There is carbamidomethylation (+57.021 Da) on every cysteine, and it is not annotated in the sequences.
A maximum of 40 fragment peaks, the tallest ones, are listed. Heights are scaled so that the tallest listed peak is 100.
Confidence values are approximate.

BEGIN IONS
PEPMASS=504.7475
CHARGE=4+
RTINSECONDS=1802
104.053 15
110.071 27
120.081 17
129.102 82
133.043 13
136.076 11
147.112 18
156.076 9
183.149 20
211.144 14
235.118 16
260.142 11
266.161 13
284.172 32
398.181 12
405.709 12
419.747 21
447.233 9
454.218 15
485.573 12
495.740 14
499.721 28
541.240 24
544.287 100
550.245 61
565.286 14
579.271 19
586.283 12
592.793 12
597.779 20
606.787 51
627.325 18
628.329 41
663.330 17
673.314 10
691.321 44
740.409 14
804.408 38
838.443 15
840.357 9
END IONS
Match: MKPHCAICTLLM[+15.9949]PYHK (near certain, 99%)
Modified residues: oxidation on M12
Formula: C88H142N24O22S4
Precursor error: -0.2 ppm
Explained intensity: 75%
Bond coverage: 9 of 15
Assigned peaks:
mz,ion
104.053,M immonium
110.071,H immonium
129.102,y1-H2O+
133.043,C(cam) immonium
136.076,Y immonium
147.112,y1+
235.118,internal-PH
260.142,b2+
266.161,y2-H2O+
284.172,y2+
398.181,internal-PYH
447.233,y3+
499.721,b8++
541.240,b9-H2O++
544.287,y4+
550.245,b9++
579.271,internal-PHCAI
586.283,y14+++
597.779,b10-H2O++
606.787,b10++
627.325,y5-CH4SO+
663.330,b11++
691.321,y5+
740.409,y6-CH4SO+
804.408,y6+

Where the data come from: The sample: run type: standard; material: synthetic tryptic peptide pool. Spectra from Orbitrap Fusion ETD, fragmentation method HCD. No biological sample was used; the peptides were synthesised.